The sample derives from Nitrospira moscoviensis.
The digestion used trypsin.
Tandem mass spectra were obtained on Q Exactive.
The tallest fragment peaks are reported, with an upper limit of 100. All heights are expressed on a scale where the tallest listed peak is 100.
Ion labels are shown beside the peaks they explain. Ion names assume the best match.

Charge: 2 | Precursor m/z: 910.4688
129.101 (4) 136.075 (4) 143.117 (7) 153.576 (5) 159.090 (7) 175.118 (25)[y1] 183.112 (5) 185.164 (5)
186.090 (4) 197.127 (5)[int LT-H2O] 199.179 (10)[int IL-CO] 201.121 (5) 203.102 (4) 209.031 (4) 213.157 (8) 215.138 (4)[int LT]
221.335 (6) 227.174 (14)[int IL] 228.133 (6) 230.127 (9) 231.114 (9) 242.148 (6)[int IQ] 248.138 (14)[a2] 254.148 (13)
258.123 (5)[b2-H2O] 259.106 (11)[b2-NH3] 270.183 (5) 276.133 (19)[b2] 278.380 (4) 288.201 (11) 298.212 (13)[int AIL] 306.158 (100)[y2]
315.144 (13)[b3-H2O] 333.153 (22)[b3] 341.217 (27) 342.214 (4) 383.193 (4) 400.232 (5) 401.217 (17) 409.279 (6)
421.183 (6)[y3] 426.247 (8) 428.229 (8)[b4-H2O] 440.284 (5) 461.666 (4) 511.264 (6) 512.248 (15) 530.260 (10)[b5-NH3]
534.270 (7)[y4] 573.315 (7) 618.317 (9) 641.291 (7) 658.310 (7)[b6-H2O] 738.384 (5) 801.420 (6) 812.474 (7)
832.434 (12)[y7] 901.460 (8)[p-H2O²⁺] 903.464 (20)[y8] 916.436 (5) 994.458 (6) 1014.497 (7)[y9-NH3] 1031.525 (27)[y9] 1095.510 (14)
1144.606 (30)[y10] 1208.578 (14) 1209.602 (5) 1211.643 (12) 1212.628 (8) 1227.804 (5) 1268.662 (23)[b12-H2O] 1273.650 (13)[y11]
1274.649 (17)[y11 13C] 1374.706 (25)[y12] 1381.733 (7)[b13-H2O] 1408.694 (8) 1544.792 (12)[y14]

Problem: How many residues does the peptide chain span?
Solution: 16 residues in total.

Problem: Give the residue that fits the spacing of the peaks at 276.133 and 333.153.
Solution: With a residue mass of 57.021, glycine (G) matches the gap of 57.020.

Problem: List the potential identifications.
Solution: QFGLTEIQANAILDMR 99%